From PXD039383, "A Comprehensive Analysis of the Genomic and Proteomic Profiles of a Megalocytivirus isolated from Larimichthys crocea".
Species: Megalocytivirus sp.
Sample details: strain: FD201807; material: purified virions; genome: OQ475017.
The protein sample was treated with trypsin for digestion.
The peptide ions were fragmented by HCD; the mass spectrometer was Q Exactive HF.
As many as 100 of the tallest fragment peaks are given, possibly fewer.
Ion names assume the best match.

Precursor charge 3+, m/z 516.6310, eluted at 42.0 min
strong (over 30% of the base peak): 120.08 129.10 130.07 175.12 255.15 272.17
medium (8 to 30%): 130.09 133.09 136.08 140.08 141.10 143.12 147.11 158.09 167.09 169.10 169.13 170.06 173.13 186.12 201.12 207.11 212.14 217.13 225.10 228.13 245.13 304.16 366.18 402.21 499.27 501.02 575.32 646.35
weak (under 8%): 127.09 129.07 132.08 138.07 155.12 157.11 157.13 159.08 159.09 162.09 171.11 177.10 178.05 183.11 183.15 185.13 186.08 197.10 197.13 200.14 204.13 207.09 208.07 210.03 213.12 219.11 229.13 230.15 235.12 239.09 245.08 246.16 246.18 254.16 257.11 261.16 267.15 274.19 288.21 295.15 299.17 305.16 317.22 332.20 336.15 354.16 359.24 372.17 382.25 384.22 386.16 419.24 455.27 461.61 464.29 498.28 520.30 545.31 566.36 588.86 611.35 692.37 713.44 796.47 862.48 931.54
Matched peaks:
y1	147.11
y2	246.18
y3	317.22
y4	464.29
y5	611.35
y10^2	588.86
b3	372.17
y1-18	129.10
y1-17	130.09
b3-18	354.16
a2	207.11
int(ALF)	332.20
int(FFA)	366.18
int(PVK(cam))	382.25
int(PVK(cam)AL)	566.36
int(PVK(cam)ALF)	713.44
imm. F	120.08
Peptide candidates:
#1 FSHPVK(cam)ALFFAVK, moderate, 70%